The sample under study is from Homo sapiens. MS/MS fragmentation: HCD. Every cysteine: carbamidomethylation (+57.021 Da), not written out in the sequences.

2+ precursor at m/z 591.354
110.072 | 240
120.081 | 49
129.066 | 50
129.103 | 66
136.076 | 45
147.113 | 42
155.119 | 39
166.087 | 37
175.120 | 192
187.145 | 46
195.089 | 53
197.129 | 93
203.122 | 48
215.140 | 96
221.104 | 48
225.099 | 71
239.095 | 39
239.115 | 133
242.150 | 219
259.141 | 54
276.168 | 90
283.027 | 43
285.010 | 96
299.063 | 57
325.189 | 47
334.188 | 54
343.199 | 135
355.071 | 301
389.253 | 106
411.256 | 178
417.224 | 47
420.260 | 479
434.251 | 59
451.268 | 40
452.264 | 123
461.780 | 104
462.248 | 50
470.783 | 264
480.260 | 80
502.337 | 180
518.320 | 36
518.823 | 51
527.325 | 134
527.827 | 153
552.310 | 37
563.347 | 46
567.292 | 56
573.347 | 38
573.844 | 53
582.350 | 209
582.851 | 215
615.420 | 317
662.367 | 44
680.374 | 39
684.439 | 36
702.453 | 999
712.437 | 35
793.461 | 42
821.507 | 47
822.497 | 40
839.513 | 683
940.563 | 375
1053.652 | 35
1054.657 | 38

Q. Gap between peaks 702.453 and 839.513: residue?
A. Peak-to-peak difference 137.060; matches histidine (H), residue mass 137.059.

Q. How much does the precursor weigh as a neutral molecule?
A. The calculation (m/z − 1.00728) × 2 returns 1180.693 Da.

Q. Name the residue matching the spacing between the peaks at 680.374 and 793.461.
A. The gap is 113.087, which matches leucine or isoleucine (L/I), residue mass 113.084.

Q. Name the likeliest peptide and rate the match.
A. GALTHSLLLTR, 99%

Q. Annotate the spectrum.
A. 110.072 = Imm-H; 129.066 = b2; 175.120 = y1; 187.145 = int(LT-CO); 197.129 = int(LT-H2O); 215.140 = int(LT); 221.104 = int(TH-H2O); 225.099 = int(HS); 239.115 = int(TH); 242.150 = b3; 259.141 = y2-NH3; 276.168 = y2; 325.189 = b4-H2O; 343.199 = b4; 389.253 = y3; 411.256 = y7-H2O²⁺; 420.260 = y7²⁺; 451.268 = int(HSLL); 452.264 = a5; 461.780 = y8-H2O²⁺; 462.248 = b5-H2O; 470.783 = y8²⁺; 480.260 = b5; 502.337 = y4; 518.320 = y9-H2O²⁺; 527.325 = y9²⁺; 527.827 = y9²⁺ M+1; 567.292 = b6; 582.350 = precursor-H2O²⁺; 582.851 = precursor-H2O²⁺ M+1; 615.420 = y5; 662.367 = b7-H2O; 680.374 = b7; 684.439 = y6-H2O; 702.453 = y6; 793.461 = b8; 821.507 = y7-H2O; 839.513 = y7; 940.563 = y8; 1053.652 = y9; 1054.657 = y9 M+1

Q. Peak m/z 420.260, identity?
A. Assignment for m/z 420.260: y7²⁺, i.e. the last 7 residues (HSLLLTR), charge 2+.

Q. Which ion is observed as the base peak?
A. That peak, m/z 702.453, is y6: the last 6 residues (SLLLTR), charge 1+.

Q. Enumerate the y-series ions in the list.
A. y1, y2, y3, y4, y5, y6, y7, y8 and y9.

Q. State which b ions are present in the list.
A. b2, b3, b4, b5, b6, b7 and b8.